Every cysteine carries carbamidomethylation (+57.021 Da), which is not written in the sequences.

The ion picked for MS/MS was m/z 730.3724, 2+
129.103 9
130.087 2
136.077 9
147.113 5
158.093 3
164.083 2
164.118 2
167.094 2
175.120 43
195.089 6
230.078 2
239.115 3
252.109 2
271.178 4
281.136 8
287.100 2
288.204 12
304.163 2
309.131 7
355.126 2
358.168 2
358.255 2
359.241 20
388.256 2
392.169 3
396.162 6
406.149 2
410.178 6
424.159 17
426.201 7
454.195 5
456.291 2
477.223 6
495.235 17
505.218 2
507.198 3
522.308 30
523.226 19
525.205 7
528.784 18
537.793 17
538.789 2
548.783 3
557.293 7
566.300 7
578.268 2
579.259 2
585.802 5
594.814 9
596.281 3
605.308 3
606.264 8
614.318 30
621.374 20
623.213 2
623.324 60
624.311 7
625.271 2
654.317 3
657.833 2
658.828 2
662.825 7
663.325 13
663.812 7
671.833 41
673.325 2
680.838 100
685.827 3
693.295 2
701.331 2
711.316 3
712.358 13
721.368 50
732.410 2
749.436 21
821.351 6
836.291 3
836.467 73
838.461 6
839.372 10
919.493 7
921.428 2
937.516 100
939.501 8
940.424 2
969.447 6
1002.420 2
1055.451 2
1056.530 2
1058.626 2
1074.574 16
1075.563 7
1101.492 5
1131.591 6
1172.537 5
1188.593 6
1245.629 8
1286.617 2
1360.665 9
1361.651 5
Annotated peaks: imm(Y) 136.077, y1-NH3 158.093, int(GH-CO) 167.094, y1 175.120, int(GH) 195.089, int(N[+0.9840]GG) 230.078, int(HT) 239.115, int(GGH) 252.109, y2-NH3 271.178, int(N[+0.9840]GGG) 287.100, y2 288.204, int(GGGH) 309.131, y3 359.241, a6 495.235, b6-H2O 505.218, y4 522.308, b6 523.226, y9-H2O²⁺ 528.784, y9²⁺ 537.793, y10-H2O²⁺ 557.293, y10²⁺ 566.300, b12-NH3²⁺ 578.268, y11-H2O²⁺ 585.802, y11²⁺ 594.814, b7-H2O 606.264, y12-H2O²⁺ 614.318, y5 621.374, y12²⁺ 623.324, y13-H2O²⁺ 671.833, y13²⁺ 680.838, b8-H2O 693.295, b8 711.316, precursor-H2O²⁺ 721.368, y6-NH3 732.410, y6 749.436, b9-H2O 821.351, y7 836.467, b9 839.372, y8-H2O 919.493, y8 937.516, y9 1074.574, b11 1101.492, y10 1131.591, b12 1172.537, y12 1245.629, y13 1360.665
Shortlist: {"VN[+0.9840]GGGHTSQVYAIR": 0.99}
PTMs: deamidation on N2
Precursor error: +6.0 ppm
Intensity explained: 78%
Cleavages seen: 13 of 13

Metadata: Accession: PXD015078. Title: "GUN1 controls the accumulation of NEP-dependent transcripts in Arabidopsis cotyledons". The origin of the sample is Arabidopsis thaliana. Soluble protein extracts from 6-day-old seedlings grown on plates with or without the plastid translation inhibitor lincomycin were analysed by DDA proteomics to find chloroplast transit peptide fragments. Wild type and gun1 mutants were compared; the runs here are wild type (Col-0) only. Conditions of this sample: strain: Col-0; genotype: wild type; material: seedlings (cotyledons); treatment: lincomycin; time: 6 days after sowing; extract: soluble protein fraction. Digestion: trypsin. The measurements were made on Q Exactive.